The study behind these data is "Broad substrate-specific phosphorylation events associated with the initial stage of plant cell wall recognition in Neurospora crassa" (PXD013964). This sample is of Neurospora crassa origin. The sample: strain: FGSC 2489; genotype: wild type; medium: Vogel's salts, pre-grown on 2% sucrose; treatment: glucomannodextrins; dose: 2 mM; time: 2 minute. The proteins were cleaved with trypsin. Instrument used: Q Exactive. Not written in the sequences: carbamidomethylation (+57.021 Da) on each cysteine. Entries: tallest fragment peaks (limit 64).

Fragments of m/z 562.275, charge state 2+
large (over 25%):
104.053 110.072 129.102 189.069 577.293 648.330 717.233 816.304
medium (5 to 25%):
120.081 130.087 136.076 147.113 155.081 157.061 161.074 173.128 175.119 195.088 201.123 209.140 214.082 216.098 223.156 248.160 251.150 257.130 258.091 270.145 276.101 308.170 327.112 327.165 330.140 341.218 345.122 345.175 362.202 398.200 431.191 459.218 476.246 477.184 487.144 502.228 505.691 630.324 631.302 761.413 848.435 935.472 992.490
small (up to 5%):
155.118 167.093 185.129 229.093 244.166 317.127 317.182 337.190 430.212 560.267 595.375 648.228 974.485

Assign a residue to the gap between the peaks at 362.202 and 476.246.
The two peaks differ by 114.044; this matches asparagine (N), residue mass 114.043.

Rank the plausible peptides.
#1 MGSSIATNNTK (99%)

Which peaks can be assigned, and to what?
imm(M) 104.053, y1-H2O+ 129.102, y1-NH3+ 130.087, y1+ 147.113, a2+ 161.074, internal SI-CO 173.128, internal IA 185.129, b2+ 189.069, internal SI 201.123, internal TN 216.098, internal NN 229.093, y2+ 248.160, b3-H2O+ 258.091, b3+ 276.101, internal TNN 330.140, b4-H2O+ 345.122, y3-NH3+ 345.175, y3+ 362.202, internal TNNT 431.191, y4-NH3+ 459.218, y4+ 476.246, y5-NH3+ 560.267, y5+ 577.293, y6-H2O+ 630.324, y6-NH3+ 631.302, y6+ 648.330, y7+ 761.413, y9+ 935.472, y10-H2O+ 974.485, y10+ 992.490

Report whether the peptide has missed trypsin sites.
No.

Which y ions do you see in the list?
y1, y2, y3, y4, y5, y6, y7, y9 and y10.

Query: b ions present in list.
b2 and b3.